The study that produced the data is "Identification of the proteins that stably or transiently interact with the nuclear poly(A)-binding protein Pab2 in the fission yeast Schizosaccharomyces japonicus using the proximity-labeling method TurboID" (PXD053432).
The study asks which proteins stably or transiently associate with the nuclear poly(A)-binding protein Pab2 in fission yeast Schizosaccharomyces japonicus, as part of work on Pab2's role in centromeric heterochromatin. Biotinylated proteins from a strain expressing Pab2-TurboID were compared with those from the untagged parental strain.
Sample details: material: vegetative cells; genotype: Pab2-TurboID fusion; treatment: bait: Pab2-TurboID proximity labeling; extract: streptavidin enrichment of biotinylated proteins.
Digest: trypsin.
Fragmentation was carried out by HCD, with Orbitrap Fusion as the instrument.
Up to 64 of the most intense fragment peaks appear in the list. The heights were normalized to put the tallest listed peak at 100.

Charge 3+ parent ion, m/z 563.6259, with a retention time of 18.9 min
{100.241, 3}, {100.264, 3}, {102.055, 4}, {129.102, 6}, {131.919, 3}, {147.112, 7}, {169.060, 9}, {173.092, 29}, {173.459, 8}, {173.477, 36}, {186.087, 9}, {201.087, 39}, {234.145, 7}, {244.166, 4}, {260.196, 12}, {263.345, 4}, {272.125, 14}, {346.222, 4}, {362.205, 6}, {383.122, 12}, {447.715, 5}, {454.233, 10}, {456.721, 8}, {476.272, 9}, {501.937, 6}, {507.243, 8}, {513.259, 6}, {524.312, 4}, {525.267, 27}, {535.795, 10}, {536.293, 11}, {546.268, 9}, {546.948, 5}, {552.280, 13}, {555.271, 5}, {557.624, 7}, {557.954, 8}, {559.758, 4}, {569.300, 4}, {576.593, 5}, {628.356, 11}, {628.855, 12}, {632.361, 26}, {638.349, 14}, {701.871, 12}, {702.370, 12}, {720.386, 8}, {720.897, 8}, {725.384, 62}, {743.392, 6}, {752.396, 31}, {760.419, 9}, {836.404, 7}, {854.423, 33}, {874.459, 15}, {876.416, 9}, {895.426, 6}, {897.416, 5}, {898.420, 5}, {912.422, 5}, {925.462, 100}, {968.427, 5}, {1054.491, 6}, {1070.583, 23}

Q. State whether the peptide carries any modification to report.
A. Yes, this peptide carries oxidation on M4.

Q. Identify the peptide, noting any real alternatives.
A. GQTM[+15.9949]GKPVNQGVSELK
Confidence in the match: 0.99

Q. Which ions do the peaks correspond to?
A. immonium E = 102.055, y1-H2O = 129.102, y1 = 147.112, b2-NH3 = 169.060, b2 = 186.087, y2 = 260.196, y4 = 476.272, y10^2 = 535.795, y10^2 M+1 = 536.293, prec-H2O^3 = 557.624, prec-NH3^3 = 557.954, y12^2 = 628.356, y12^2 M+1 = 628.855, y6 = 632.361, y13^2 = 701.871, y13^2 M+1 = 702.370, y7-NH3 = 743.392, y14^2 = 752.396, y7 = 760.419, y8 = 874.459, b9-NH3 = 912.422, y10 = 1070.583
Likely co-fragmented peptide: AEAESLYQSK (2+), giving b2 = 201.087, y2 = 234.145, b3 = 272.125, y3 = 362.205, y4 = 525.267, y5 = 638.349, y6 = 725.384, y7 = 854.423, y8 = 925.462